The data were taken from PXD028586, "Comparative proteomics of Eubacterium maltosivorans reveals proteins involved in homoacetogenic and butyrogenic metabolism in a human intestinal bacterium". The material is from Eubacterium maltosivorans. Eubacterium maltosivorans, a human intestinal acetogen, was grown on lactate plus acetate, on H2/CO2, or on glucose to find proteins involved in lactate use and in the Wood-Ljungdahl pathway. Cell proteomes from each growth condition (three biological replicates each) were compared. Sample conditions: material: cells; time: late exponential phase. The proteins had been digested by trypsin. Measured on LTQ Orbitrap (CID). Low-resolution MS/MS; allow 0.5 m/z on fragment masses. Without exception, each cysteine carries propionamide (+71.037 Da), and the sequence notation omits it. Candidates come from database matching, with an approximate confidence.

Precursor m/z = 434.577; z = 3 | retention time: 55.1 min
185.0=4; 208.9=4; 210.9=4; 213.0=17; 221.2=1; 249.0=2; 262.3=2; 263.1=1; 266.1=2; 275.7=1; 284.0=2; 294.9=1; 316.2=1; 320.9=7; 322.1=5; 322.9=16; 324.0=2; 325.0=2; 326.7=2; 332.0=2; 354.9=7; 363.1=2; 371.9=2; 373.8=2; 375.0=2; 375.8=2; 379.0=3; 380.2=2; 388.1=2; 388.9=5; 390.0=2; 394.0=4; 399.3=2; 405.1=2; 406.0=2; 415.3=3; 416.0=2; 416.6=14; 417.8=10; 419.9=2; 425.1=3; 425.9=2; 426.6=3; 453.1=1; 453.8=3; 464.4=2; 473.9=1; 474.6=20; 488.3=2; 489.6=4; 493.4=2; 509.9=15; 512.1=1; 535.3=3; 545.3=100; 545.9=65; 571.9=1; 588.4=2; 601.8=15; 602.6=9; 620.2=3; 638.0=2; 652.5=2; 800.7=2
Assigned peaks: y8^2+ = 474.6; y9^2+ = 509.9; y10^2+ = 545.3; y11^2+ = 601.8; b2 = 213.0
Possible identities:
  VLAAFPDEGKVR - 95%
PTMs: none; Molecular formula: C59H96N16O17; Monoisotopic mass: 1300.7139 Da; Share of listed intensity explained: 40%; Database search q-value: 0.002; Protein match: Large ribosomal subunit protein uL24 (rplX, A0A4P9C847); Protein's organism: Eubacterium maltosivorans; Neutral mass: 1300.709 Da